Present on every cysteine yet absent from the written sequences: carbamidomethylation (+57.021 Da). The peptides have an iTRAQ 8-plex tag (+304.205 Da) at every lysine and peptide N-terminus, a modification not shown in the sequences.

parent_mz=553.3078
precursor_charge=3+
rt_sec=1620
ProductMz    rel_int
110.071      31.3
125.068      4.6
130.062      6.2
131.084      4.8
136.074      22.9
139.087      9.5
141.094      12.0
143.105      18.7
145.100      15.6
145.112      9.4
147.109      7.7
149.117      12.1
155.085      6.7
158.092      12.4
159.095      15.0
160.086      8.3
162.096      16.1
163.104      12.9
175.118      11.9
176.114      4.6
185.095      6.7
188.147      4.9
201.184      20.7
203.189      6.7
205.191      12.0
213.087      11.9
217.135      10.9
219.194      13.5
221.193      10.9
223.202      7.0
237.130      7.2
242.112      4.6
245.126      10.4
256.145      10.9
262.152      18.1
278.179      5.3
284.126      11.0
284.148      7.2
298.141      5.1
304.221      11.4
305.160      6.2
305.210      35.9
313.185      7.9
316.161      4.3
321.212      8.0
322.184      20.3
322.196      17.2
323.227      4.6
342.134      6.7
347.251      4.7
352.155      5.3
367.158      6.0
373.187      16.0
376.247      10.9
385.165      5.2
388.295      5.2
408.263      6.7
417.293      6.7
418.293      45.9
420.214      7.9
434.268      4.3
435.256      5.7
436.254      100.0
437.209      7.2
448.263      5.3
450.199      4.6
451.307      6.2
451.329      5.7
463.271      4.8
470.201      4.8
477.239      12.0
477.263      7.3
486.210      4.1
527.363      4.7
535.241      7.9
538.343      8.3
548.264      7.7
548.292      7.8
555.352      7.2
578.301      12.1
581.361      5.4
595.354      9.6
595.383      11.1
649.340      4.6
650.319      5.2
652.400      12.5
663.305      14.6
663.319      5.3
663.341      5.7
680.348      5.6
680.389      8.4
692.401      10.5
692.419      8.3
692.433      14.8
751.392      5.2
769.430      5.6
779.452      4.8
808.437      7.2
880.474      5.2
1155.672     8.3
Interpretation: MPFQASPGSK
Conf.: highly likely
Other possibilities: n/a
Modifications: only the fixed ones | Elemental formula: C60[13C]14H120N18[15N]2O20S | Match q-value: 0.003 | Neutral mass: 1656.902 Da | Order not fixed by the main ion series: P2-Q4, S9-K10
Annotated peaks: 305.210 is intact tag; 408.263 is a1; 436.254 is b1; 538.343 is y2; 595.383 is y3; 692.419 is y4; 779.452 is y5; 808.437 is b4

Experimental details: The specimen is from Felis catus. The sample: time: 7 days post-infection. Digestion protease: trypsin. For these measurements the instrument was TripleTOF 5600.